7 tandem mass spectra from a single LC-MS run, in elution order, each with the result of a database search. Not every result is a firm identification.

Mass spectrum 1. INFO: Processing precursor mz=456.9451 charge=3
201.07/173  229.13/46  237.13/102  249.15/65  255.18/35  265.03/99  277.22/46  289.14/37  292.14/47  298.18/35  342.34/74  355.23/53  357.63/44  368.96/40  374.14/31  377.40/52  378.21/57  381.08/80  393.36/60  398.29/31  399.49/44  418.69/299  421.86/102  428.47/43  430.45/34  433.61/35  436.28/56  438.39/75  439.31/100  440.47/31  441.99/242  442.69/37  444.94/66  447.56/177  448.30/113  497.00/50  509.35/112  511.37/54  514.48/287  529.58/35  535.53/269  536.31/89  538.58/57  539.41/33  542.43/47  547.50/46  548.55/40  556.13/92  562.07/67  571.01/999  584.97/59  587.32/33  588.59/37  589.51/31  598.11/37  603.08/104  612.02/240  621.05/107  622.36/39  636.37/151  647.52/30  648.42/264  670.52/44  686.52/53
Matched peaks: y(6) at 686.52; y(7)^2 +R at 421.86; y(8)^2 +K(cam) at 514.48; y(9)^2 +L at 571.01; y(9)^3 at 381.08; b(2) +DI at 229.13; b(10)^2 at 612.02; b(4)-18 at 509.35; b(10)-18^2 at 603.08; a(2) at 201.07
Top hit: DILK(cam)RPVITEK
P(correct): 0.70
Other possibilities: another sequence or form (confidence 0.30)
Precursor neutral mass: 1367.813 Da

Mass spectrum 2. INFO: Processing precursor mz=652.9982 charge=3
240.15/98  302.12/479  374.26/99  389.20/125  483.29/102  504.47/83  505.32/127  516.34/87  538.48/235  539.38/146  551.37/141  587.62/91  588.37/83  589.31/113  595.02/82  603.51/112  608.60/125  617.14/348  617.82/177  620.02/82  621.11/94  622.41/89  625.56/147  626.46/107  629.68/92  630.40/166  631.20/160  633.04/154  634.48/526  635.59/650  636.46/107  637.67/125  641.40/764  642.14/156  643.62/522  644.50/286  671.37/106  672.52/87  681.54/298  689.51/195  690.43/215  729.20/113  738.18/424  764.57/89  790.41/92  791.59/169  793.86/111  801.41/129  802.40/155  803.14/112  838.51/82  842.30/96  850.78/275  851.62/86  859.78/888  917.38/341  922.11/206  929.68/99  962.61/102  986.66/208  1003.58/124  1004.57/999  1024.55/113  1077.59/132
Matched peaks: y(4) at 504.47; y(6) +GE at 690.43; y(7) +T at 791.59; y(9) +GN at 962.61; y(10) +D at 1077.59; y(11)^2 +Q at 603.51; y(12)^2 +R at 681.54; y(13)^2 +I at 738.18; y(14)^2 +E at 802.40; y(15)^2 +N at 859.78; b(2) +(+26)-VN at 240.15; b(4) +NE at 483.29; b(11)^2 at 634.48
Top hit: (+26)-VNNEIRQDGNTGEMILK
P(correct): 0.65
Other possibilities: another sequence or form (confidence 0.35)
Precursor neutral mass: 1955.973 Da

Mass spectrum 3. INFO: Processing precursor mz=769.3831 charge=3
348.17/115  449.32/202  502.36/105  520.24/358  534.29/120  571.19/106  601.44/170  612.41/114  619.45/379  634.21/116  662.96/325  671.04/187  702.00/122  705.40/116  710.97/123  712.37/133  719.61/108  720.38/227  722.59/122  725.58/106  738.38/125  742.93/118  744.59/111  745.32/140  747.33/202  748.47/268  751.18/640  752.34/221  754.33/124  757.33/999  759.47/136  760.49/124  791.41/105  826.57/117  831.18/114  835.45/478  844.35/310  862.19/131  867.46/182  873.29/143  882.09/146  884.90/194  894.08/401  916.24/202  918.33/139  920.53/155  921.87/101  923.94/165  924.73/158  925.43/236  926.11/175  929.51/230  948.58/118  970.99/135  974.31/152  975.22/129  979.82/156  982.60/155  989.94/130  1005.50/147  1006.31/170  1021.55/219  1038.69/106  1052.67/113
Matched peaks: y(2) +YR(+10) at 348.17; y(3) +T at 449.32; y(4) +A at 520.24; y(5) +V at 619.45; y(7) +TF at 867.46; y(8) +D at 982.60; b(5) at 534.29; b(9) at 1021.55; b(11)^2 +SD at 612.41; b(12)^2 +T at 662.96; b(13)^2 +D at 720.38; b(15)^2 +TF at 844.35; b(16)^2 +V at 894.08; b(17)^2 +A at 929.51; b(15)-18^2 at 835.45
Top hit: VIAHLPNFESDTDTFVATYR(+10)
P(correct): 0.99
Protein's organism: Staphylococcus aureus | Precursor neutral mass: 2305.127 Da

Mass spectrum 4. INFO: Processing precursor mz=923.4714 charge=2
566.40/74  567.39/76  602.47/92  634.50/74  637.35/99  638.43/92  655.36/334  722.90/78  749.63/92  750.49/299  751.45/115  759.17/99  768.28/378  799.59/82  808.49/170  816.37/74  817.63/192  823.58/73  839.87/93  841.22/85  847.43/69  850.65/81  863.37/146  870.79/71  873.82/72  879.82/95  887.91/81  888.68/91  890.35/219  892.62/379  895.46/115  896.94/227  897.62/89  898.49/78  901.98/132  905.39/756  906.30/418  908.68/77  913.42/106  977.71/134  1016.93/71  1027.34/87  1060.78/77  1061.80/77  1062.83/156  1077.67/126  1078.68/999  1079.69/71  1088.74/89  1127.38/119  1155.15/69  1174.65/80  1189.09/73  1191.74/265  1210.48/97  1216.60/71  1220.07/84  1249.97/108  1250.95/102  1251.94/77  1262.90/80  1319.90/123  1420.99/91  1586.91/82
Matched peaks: y(5) at 602.47; y(7) +NT at 817.63; y(9) +FN at 1078.68; y(10) +I at 1191.74; y(11) +A at 1262.90; y(12) +G at 1319.90; y(13) +T at 1420.99; b(7) at 655.36; b(15) at 1586.91; y(7)-18 at 799.59; y(9)-18 at 1060.78; y(10)-17 at 1174.65; b(6)-18 at 566.40; b(6)-17 at 567.39; b(7)-18 at 637.35; b(8)-18 at 750.49; b(9)-18 at 897.62; a(12) at 1216.60; y(14)^2 or b(8) at 768.28; y(9) iso1 at 1079.69
Top hit: (+26)-DAVNTGAIFNNTNEVLK
P(correct): 0.45
Other possibilities: another sequence or form (confidence 0.55)
Precursor neutral mass: 1844.928 Da

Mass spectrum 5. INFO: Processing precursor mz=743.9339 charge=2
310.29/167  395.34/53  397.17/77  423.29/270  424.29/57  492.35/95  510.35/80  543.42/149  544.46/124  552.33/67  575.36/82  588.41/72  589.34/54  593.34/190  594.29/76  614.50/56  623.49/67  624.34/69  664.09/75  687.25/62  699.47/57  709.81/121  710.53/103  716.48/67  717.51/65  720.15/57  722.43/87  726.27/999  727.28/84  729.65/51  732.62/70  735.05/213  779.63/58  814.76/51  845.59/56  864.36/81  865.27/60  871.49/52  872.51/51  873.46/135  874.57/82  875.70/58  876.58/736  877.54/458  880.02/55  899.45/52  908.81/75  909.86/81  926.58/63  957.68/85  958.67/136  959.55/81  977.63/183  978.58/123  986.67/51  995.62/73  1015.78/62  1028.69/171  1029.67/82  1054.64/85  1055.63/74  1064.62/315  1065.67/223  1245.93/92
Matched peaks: y(4) at 552.33; y(5) +A at 623.49; y(6) +V at 722.43; y(7) +G at 779.63; y(8) +P at 876.58; y(9) +T at 977.63; y(10) +S at 1064.62; b(3) +(+26)-LGI at 310.29; b(4) +I at 423.29; b(5) +S at 510.35; b(5)-18 at 492.35; b(6)-18 at 593.34; a(4) at 395.34; parent-18^2 at 735.05; b(4) iso1 at 424.29; b(6)-18 iso1 at 594.29; y(8) iso1 at 877.54; y(9) iso1 at 978.58; y(10) iso1 at 1065.67
Top hit: (+26)-LGIISTPGVAYLTR
P(correct): 0.75
Other possibilities: another sequence or form (confidence 0.25)
Precursor neutral mass: 1485.853 Da

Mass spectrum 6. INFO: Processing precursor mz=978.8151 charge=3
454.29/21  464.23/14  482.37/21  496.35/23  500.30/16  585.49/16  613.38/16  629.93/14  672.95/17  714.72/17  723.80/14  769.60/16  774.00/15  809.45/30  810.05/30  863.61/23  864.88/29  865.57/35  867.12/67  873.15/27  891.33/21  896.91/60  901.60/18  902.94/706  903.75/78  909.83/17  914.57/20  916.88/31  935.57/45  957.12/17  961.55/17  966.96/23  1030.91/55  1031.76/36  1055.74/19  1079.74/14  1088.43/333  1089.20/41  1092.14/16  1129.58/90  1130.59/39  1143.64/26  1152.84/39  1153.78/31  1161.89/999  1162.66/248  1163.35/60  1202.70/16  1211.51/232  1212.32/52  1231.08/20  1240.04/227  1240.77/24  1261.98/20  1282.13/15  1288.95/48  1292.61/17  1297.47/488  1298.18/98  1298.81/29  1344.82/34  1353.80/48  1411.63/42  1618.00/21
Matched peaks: y(4) at 496.35; y(9) at 1129.58; y(14) at 1618.00; y(14)^2 at 809.45; y(15)^2 +D at 867.12; y(18)^2 +DNV at 1030.91; y(19)^2 +N(deam) at 1088.43; y(20)^2 +F at 1161.89; y(22)^2 +GV at 1240.04; y(23)^2 +N at 1297.47; y(24)^2 +L at 1353.80; y(24)^3 at 902.94; y(22)-18^2 at 1231.08; y(9) iso1 at 1130.59
Top hit: IDLNGVFN(deam)DNVDATTSKPFFLEFMAK
P(correct): 0.35
Other possibilities: IDLNGVFNDN(deam)VDATTSKPFFLEFMAK (confidence 0.25); IDLN(deam)GVFNDNVDATTSKPFFLEFMAK (confidence 0.20); another sequence or form (confidence 0.20)
Precursor neutral mass: 2933.423 Da

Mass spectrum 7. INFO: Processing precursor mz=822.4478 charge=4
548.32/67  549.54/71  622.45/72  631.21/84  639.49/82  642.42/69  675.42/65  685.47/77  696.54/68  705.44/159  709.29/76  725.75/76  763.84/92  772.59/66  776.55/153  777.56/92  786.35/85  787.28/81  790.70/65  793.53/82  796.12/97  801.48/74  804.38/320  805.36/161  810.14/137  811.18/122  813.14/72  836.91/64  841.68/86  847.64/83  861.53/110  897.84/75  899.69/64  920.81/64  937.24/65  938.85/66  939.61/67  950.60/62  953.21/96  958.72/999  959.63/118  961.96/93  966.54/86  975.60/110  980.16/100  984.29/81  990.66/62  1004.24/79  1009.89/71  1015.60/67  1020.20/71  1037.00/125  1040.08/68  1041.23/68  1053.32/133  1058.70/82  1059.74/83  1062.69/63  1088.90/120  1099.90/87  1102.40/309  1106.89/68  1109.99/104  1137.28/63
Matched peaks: y(5) at 549.54; y(7) +GV at 705.44; y(8) +A at 776.55; y(9) +A at 847.64; y(10) +Q at 975.60; y(20)^2 at 1037.00; b(21)^2 at 1099.90; y(8) iso1 at 777.56
Top hit: GNQFPEGVNALSPQIIIGAQYIQAAGVAFALK selected as M+1
P(correct): 0.85
Other possibilities: another sequence or form (confidence 0.15)
Protein's organism: Staphylococcus aureus | Precursor neutral mass: 3285.762 Da (M+1 peak)

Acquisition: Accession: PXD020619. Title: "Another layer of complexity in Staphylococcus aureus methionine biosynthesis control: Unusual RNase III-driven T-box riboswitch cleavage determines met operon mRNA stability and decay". Material from Staphylococcus aureus subsp. aureus str. Newman was analysed. The protease used was trypsin. For these spectra the fragmentation method was CID. Expect fragment mass errors of up to 0.5 m/z.